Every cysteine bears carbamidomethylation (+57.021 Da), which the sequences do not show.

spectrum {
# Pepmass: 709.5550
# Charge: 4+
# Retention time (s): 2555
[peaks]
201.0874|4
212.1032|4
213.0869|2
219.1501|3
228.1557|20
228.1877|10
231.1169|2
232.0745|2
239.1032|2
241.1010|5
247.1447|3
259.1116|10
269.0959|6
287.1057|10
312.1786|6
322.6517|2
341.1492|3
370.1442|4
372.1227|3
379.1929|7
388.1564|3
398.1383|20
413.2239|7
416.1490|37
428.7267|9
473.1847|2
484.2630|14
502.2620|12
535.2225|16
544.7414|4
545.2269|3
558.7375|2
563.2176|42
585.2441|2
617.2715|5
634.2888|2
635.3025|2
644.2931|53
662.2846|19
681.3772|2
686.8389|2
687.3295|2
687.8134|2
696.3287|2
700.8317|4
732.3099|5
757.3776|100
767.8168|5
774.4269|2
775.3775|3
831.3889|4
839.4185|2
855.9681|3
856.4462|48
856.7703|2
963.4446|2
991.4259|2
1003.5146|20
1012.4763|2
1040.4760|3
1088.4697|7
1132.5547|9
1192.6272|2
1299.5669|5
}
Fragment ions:
- y8, 1088.4697
- y10, 1299.5669
- y5, 732.3099
- y6, 831.3889
- y8²⁺, 544.7414
- y7, 991.4259
- y4, 585.2441
Interpretation: EWNPICATNGETYPNPCVFCSYR [90%]
PTMs: only the fixed ones; Precursor mass error: +0.8 ppm; Cleavages seen: 6 of 22; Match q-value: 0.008; Species: Equus caballus; Measured neutral mass: 2834.191 Da

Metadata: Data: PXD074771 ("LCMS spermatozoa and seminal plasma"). Organism of origin: Equus caballus. Experimental condition: material: seminal plasma. The digestion used trypsin. The fragmentation method was HCD, and the measurements were made on Q Exactive HF.